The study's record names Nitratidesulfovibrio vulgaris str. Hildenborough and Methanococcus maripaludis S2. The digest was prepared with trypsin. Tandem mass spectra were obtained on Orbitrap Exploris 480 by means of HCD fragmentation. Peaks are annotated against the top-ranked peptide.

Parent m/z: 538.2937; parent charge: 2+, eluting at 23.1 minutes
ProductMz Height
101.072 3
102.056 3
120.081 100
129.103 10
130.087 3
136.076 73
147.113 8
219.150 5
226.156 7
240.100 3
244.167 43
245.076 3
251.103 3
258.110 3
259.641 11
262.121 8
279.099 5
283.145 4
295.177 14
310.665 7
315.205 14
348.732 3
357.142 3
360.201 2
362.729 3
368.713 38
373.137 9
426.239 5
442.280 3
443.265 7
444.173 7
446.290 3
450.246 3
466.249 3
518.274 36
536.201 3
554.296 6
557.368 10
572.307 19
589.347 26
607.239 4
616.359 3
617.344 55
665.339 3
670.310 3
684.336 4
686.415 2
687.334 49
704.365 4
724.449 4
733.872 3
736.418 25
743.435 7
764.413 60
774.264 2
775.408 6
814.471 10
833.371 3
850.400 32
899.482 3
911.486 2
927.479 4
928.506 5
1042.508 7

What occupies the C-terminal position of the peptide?
K (lysine).

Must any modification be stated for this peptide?
No, there is none to report.

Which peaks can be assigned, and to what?
147.11 [y1 +K], 557.37 [y5], 686.42 [y6 +E], 743.44 [y7 +G], 814.47 [y8 +A], 928.51 [y9 +N], 262.12 [b2 +FN], 129.10 [y1-H2O], 130.09 [y1-NH3], 911.49 [y9-NH3], 102.06 [Imm-E], 120.08 [Imm-F]

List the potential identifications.
  FNAGEPISIK 99%
Probable co-eluting peptide: FVRDVFYDEQAPK [z=3] - 244.17 [y2], 315.21 [y3], 443.27 [y4], 518.27 [b4], 572.31 [y5], 617.34 [b5], 687.33 [y6], 764.41 [b6], 850.40 [y7], 927.48 [b7], 1042.51 [b8]